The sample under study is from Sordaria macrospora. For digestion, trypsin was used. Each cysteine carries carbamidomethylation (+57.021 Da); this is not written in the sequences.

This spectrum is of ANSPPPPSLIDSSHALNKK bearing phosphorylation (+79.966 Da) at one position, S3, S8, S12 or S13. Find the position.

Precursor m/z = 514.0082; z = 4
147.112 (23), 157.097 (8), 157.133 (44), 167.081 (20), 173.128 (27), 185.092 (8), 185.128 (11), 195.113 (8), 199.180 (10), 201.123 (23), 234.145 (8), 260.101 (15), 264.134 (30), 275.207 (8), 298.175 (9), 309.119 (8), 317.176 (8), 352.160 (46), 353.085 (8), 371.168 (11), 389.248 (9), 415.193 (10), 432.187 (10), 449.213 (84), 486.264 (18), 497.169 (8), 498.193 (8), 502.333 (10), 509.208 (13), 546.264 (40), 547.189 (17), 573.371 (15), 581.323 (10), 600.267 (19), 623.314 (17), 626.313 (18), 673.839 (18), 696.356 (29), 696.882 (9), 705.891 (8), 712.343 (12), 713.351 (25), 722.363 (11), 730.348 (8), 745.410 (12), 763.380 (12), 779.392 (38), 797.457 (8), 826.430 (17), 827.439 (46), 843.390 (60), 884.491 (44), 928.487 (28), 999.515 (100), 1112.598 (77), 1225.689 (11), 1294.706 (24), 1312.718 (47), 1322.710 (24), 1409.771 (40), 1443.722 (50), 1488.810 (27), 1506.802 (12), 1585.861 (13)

The assignment to S3 agrees with b5 at 547.189, y12 at 1312.718 and y13 at 1409.771, while the assignment to S8 does not. The ions y9 at 999.515, y10 at 1112.598 and y12 at 1312.718 fit S3 and not S12. The modification must be on S3, not on S13, to fit y9 at 999.515, y10 at 1112.598 and y12 at 1312.718. ANS[Phospho]PPPPSLIDSSHALNKK, with S3 as the site.

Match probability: 90%
Ion assignments: y9 = 999.515; b5-H3PO4 = 449.213; y10 = 1112.598; y12 = 1312.718; b4-H3PO4 = 352.160; int(AL-CO) = 157.133; y8 = 884.491; y13 = 1409.771; b6-H3PO4 = 546.264; int(SL-CO) = 173.128; y14-H2O = 1488.810; y12-H2O = 1294.706; int(SL) = 201.123; y1 = 147.112; int(PS-H2O) = 167.081; y17+++ = 623.314; b5 = 547.189; y5 = 573.371; y15-H2O = 1585.861; y11 = 1225.689; int(AL) = 185.128; y4 = 502.333; int(PSL) = 298.175; y3 = 389.248; y13-NH3++ = 696.882; int(PS) = 185.092; b3 = 353.085; b8-H3PO4 = 730.348; int(PS-CO) = 157.097; int(PP) = 195.113; y7 = 797.457; y2 = 275.207